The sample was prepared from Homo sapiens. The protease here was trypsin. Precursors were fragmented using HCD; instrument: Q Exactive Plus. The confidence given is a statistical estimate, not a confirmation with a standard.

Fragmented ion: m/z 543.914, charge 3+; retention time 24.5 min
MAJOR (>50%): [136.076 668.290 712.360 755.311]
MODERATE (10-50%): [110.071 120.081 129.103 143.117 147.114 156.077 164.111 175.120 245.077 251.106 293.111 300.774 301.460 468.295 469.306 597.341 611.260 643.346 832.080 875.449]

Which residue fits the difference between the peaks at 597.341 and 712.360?
Gap 115.019: aspartate (D), residue mass 115.027.

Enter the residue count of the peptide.
Peptide length = 13 residues.

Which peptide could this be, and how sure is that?
* RTPLEDYSGEC(+57.02)FR [0.99]

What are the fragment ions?
175.12 y1 | 611.26 y4 | 668.29 y5 | 755.31 y6 | 468.30 b4 | 597.34 b5 | 712.36 b6 | 245.08 int. ED | 251.11 int. YS | 120.08 F immonium | 136.08 Y immonium